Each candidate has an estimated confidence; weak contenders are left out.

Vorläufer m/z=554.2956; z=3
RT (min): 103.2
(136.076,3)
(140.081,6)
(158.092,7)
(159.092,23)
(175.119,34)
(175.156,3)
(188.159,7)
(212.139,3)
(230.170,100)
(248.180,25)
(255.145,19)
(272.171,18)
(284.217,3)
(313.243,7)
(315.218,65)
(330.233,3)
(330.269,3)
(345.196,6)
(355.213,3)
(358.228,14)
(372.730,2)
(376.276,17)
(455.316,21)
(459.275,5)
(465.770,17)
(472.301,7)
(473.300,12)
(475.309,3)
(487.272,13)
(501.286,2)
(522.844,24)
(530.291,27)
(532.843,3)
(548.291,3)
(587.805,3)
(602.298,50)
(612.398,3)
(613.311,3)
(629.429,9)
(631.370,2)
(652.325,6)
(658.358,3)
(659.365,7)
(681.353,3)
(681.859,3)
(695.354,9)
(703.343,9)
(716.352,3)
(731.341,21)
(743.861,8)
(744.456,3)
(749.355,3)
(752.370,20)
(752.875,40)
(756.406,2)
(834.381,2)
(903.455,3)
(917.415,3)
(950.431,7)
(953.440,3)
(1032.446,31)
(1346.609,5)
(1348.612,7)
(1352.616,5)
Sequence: (tmt)-QEDEWDK(tmt)PR, probability 0.99
PTMs: a TMT 6/10/11-plex tag on the N-terminus and a TMT 6/10/11-plex tag on K7
Chemical formula: C67[13C]8H115N17[15N]2O23
Intensity explained: 66%
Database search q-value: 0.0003
Source protein: Prolyl 4-hydroxylase subunit alpha-1 (P4HA1, P13674)
Position in protein: 328-336
Protein's organism: Homo sapiens
Neutral mass: 1659.865 Da
What each peak is: 230.170 whole tag; 315.218 y3^2; 602.298 b3; 175.119 y1; 1032.446 b6; 530.291 y6^2; 159.092 immonium W; 731.341 b4; 455.316 K(tmt)P internal; 255.145 y2-17; 272.171 y2; 465.770 y5^2; 358.228 b1; 487.272 b2; 629.429 y3; 695.354 b7^2; 703.343 a4; 158.092 y1-17; 652.325 y8^2; 459.275 a2; 744.456 y4; 917.415 b5; 587.805 y7^2; 612.398 y3-17; 330.233 a1; 548.291 prec-18^3; 372.730 y4^2

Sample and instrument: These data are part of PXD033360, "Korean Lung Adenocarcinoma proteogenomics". Material from Homo sapiens was analysed. Protease used: trypsin. For these measurements the instrument was Q Exactive and fragmentation was done by HCD.